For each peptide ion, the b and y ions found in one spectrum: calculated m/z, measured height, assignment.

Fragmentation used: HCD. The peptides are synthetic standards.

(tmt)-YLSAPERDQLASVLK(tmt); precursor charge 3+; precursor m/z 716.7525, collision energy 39
* mz 376.28 abund 100 <y1>
* mz 393.23 abund 83 <b1>
* mz 489.36 abund 69 <y2>
* mz 506.32 abund 32 <b2>
* mz 523.80 abund 11 <b7 2+>
* mz 581.31 abund 38 <b8 2+>
* mz 588.43 abund 19 <y3>
* mz 593.35 abund 37 <b3>
* mz 629.89 abund 22 <y9 2+>
* mz 645.34 abund 12 <b9 2+>
* mz 664.39 abund 70 <b4>
* mz 675.46 abund 40 <y4>
* mz 701.88 abund 7 <b10 2+>
* mz 737.40 abund 12 <b11 2+>
* mz 742.94 abund 14 <y11 2+>
* mz 746.50 abund 36 <y5>
* mz 761.44 abund 1 <b5>
* mz 778.45 abund 10 <y12 2+>
* mz 780.91 abund 20 <b12 2+>
* mz 821.97 abund 25 <y13 2+>
* mz 830.45 abund 12 <b13 2+>
* mz 859.58 abund 11 <y6>
* mz 878.51 abund 26 <y14 2+>
* mz 886.99 abund 9 <b14 2+>
* mz 890.48 abund 12 <b6>
* mz 1102.67 abund 5 <y8>
* mz 1161.61 abund 3 <b8>
* mz 1289.67 abund 1 <b9>
* mz 1484.86 abund 1 <y11>

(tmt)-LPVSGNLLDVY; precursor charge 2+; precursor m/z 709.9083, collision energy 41
* mz 182.08 abund 6 <y1>
* mz 281.15 abund 3 <y2>
* mz 343.25 abund 37 <b1>
* mz 440.31 abund 5 <b2>
* mz 539.38 abund 36 <b3>
* mz 626.41 abund 20 <b4>
* mz 683.43 abund 24 <b5>
* mz 797.47 abund 100 <b6>
* mz 910.56 abund 19 <b7>
* mz 1023.64 abund 2 <b8>
* mz 1138.67 abund 9 <b9>

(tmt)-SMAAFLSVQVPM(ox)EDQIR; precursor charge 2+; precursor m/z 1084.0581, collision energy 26
* mz 175.12 abund 31 <y1>
* mz 288.20 abund 6 <y2>
* mz 317.20 abund 34 <b1>
* mz 416.26 abund 78 <y3>
* mz 448.24 abund 49 <b2>
* mz 519.28 abund 68 <b3>
* mz 531.29 abund 25 <y4>
* mz 590.32 abund 95 <b4>
* mz 660.33 abund 7 <y5>
* mz 737.39 abund 100 <b5>
* mz 807.37 abund 2 <y6>
* mz 850.47 abund 90 <b6>
* mz 904.42 abund 57 <y7>
* mz 937.50 abund 57 <b7>
* mz 1003.49 abund 13 <y8>
* mz 1036.57 abund 28 <b8>
* mz 1131.55 abund 20 <y9>
* mz 1164.63 abund 76 <b9>
* mz 1230.61 abund 11 <y10>
* mz 1263.70 abund 87 <b10>
* mz 1317.65 abund 32 <y11>
* mz 1430.73 abund 17 <y12>
* mz 1577.80 abund 12 <y13>
* mz 1648.84 abund 7 <y14>
* mz 1719.87 abund 5 <y15>
* mz 1751.85 abund 4 <b14>
* mz 1850.91 abund 2 <y16>
* mz 1993.00 abund 2 <b16>

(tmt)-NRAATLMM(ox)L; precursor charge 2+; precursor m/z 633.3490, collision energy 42
* mz 132.10 abund 11 <y1>
* mz 279.14 abund 19 <y2>
* mz 321.70 abund 11 <b4 2+>
* mz 344.21 abund 7 <b1>
* mz 372.22 abund 64 <b5 2+>
* mz 410.18 abund 3 <y3>
* mz 428.76 abund 100 <b6 2+>
* mz 494.28 abund 86 <b7 2+>
* mz 500.31 abund 12 <b2>
* mz 567.80 abund 4 <b8 2+>
* mz 571.35 abund 5 <b3>
* mz 642.39 abund 6 <b4>
* mz 743.44 abund 36 <b5>
* mz 856.52 abund 51 <b6>
* mz 987.56 abund 24 <b7>

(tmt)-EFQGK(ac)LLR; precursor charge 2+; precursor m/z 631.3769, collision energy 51
* mz 175.12 abund 100 <y1>
* mz 288.20 abund 11 <y2>
* mz 359.21 abund 83 <b1>
* mz 401.29 abund 9 <y3>
* mz 506.28 abund 36 <b2>
* mz 571.39 abund 4 <y4>
* mz 628.41 abund 7 <y5>
* mz 634.34 abund 41 <b3>
* mz 691.36 abund 32 <b4>
* mz 756.47 abund 4 <y6>
* mz 861.47 abund 11 <b5>
* mz 903.54 abund 8 <y7>

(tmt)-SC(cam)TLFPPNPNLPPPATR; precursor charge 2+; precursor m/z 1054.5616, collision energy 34
* mz 175.12 abund 7 <y1>
* mz 317.20 abund 9 <b1>
* mz 477.23 abund 7 <b2>
* mz 541.31 abund 10 <y5>
* mz 578.28 abund 24 <b3>
* mz 635.85 abund 18 <y12 2+>
* mz 638.36 abund 49 <y6>
* mz 691.36 abund 60 <b4>
* mz 751.45 abund 3 <y7>
* mz 838.43 abund 100 <b5>
* mz 935.49 abund 3 <b6>
* mz 962.54 abund 20 <y9>
* mz 1032.54 abund 4 <b7>
* mz 1146.58 abund 10 <b8>
* mz 1173.64 abund 14 <y11>
* mz 1270.69 abund 93 <y12>
* mz 1357.68 abund 6 <b10>
* mz 1417.76 abund 20 <y13>
* mz 1470.76 abund 11 <b11>
* mz 1530.84 abund 7 <y14>

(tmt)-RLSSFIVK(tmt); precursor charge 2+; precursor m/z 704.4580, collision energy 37
* mz 376.28 abund 100 <y1>
* mz 386.27 abund 52 <b1>
* mz 475.34 abund 42 <y2>
* mz 588.43 abund 22 <y3>
* mz 735.50 abund 19 <y4>
* mz 820.49 abund 19 <b5>
* mz 909.56 abund 33 <y6>
* mz 933.57 abund 33 <b6>
* mz 1022.64 abund 67 <y7>
* mz 1032.64 abund 59 <b7>

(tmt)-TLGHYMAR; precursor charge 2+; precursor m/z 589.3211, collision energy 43
* mz 175.12 abund 85 <y1>
* mz 246.16 abund 12 <y2>
* mz 319.69 abund 76 <b4 2+>
* mz 331.22 abund 38 <b1>
* mz 377.20 abund 10 <y3>
* mz 401.23 abund 22 <b5 2+>
* mz 444.30 abund 22 <b2>
* mz 501.32 abund 100 <b3>
* mz 540.26 abund 15 <y4>
* mz 638.38 abund 77 <b4>
* mz 677.32 abund 10 <y5>
* mz 734.34 abund 18 <y6>
* mz 801.45 abund 16 <b5>
* mz 847.42 abund 18 <y7>
* mz 932.49 abund 7 <b6>

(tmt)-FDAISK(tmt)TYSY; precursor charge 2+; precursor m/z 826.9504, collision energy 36
* mz 182.08 abund 8 <y1>
* mz 377.24 abund 22 <b1>
* mz 492.27 abund 100 <b2>
* mz 560.84 abund 20 <b6 2+>
* mz 563.30 abund 54 <b3>
* mz 611.37 abund 17 <b7 2+>
* mz 676.39 abund 45 <b4>
* mz 692.90 abund 21 <b8 2+>
* mz 736.41 abund 15 <b9 2+>
* mz 763.42 abund 19 <b5>
* mz 890.48 abund 14 <y5>
* mz 977.51 abund 35 <y6>
* mz 1090.60 abund 10 <y7>
* mz 1161.64 abund 28 <y8>
* mz 1276.66 abund 17 <y9>